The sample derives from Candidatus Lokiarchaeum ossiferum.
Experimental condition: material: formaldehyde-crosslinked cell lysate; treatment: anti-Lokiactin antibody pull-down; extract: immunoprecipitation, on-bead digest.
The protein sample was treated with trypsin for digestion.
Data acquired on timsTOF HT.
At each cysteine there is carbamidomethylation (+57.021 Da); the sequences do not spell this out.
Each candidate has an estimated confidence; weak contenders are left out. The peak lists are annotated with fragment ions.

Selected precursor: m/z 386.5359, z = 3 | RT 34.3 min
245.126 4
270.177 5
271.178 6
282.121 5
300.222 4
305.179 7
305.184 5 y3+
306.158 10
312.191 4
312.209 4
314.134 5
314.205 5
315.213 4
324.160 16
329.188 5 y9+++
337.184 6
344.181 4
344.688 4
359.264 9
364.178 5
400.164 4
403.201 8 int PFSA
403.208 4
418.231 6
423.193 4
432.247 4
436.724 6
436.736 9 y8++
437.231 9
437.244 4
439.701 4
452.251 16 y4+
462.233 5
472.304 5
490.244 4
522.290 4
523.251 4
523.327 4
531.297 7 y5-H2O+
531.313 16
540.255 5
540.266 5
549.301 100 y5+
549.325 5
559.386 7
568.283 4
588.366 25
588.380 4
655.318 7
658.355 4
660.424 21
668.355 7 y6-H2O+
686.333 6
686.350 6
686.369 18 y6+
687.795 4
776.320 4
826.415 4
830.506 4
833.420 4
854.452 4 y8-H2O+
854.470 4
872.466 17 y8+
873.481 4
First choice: DGLSVHPFSAK, probability 99%
Elemental formula: C52H80N14O16; Calculated mass: 1156.5877 Da; Explained intensity: 38%; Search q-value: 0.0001; Stretches of unproven order: D1-G2, S4-V5, S9-K11